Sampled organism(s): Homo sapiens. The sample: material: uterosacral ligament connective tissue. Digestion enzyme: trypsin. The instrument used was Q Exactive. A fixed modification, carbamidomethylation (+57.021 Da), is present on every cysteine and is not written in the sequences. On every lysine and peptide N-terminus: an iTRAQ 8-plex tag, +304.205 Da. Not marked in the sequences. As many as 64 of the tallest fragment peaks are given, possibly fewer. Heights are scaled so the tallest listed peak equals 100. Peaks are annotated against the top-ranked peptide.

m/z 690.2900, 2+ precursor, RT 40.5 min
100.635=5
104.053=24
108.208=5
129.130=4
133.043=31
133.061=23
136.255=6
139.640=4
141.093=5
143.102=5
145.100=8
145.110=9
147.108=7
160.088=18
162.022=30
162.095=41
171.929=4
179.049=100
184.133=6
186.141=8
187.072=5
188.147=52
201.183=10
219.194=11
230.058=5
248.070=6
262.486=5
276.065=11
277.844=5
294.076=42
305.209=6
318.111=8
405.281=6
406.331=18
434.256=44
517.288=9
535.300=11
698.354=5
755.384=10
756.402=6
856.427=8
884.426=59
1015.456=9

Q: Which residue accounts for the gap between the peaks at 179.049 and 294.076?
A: The spacing comes out at 115.027. That corresponds to aspartate (D), residue mass 115.027.

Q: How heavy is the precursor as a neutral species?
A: Computed: 1378.565 Da. Method: (m/z − 1.00728) × 2.

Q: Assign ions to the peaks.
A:
179.05 y1+ +C
294.08 y2+ +D
434.26 b1+ +E
535.30 b2+ +T
698.35 b3+ +Y
755.38 b4+ +G
884.43 b5+ +E
1015.46 b6+ +M
276.07 y2-H2O+
517.29 b2-H2O+
856.43 a5+
187.07 internal-GE
318.11 internal-GEM
104.05 imm M
133.04 imm C(cam)
305.21 cleaved tag

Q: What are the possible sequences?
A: ETYGEMADC
Posterior probability: 99%

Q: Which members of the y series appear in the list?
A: y1 and y2.

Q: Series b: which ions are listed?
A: b1, b2, b3, b4, b5 and b6.

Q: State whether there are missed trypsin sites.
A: It has none.